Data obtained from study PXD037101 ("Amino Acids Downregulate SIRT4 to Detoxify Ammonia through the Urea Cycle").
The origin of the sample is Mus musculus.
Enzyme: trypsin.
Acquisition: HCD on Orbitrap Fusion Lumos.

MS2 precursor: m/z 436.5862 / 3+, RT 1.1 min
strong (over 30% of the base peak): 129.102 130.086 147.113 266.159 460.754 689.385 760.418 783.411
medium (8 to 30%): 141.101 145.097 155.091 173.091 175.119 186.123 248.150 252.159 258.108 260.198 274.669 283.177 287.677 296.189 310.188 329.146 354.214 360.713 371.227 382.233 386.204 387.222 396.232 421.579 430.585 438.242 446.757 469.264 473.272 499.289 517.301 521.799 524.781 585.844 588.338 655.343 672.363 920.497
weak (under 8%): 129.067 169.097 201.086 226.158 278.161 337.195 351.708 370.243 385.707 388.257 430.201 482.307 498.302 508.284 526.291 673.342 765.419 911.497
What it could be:
1) HKPK(cam)ATAEQLK - highly likely, 90%
PTMs: carbamidomethylation on K4; Formula: C57H98N18O17; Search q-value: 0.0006; From protein: Albumin (Alb, P07724); Position in protein: 559-569; Protein's organism: Mus musculus; Stretches of unproven order: none
What each peak is:
129.10 y1-H2O
130.09 y1-NH3
145.10 internal-AT-CO
147.11 y1
173.09 internal-AT
201.09 internal-AE
248.15 b2-H2O
258.11 internal-EQ
260.20 y2
266.16 b2
274.67 b4²⁺
283.18 internal-PK(cam)
310.19 b5²⁺
329.15 internal-AEQ
351.71 b6-H2O²⁺
354.21 internal-PK(cam)A
360.71 b6²⁺
370.24 y3-H2O
371.23 y3-NH3
387.22 b7-H2O²⁺
388.26 y3
396.23 b7²⁺
430.59 p-H2O³⁺
460.75 b8²⁺
473.27 y8²⁺
482.31 internal-KPK(cam)A
499.29 y4-H2O
517.30 y4
521.80 y9²⁺
524.78 b9²⁺
585.84 y10²⁺
588.34 y5
655.34 internal-PK(cam)ATAE
672.36 y6-NH3
689.39 y6
760.42 y7
920.50 b8